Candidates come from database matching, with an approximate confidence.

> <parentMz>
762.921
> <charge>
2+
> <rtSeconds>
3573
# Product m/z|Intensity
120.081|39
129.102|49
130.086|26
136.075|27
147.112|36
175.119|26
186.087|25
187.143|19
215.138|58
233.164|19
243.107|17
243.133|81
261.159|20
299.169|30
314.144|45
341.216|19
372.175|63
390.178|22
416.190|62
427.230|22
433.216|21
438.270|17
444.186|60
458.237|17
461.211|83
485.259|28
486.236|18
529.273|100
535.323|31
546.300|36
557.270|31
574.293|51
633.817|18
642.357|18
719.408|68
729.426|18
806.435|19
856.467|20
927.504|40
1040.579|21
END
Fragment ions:
147.11 → y1
719.41 → y6
856.47 → y7
927.50 → y8
1040.58 → y9
243.13 → b2
372.18 → b3
485.26 → b4
806.44 → b7
129.10 → y1-H2O
130.09 → y1-NH3
215.14 → a2
120.08 → immonium F
Best match: LEELLAHPTFQVK
ID confidence: confident
PTMs: none; Chemical formula: C71H113N17O20; Theoretical neutral mass: 1523.8348 Da; Matched intensity: 39%; Observed mass: 1523.827 Da; Order taken from the database: L1-E2, P8-V12

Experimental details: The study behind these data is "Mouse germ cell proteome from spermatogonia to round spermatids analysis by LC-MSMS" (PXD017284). organism=Mus musculus. Conditions of this sample: material: male germ cells; fraction: fraction 3. Digestion of the proteins employed trypsin. Spectra were recorded on Q Exactive HF using HCD fragmentation.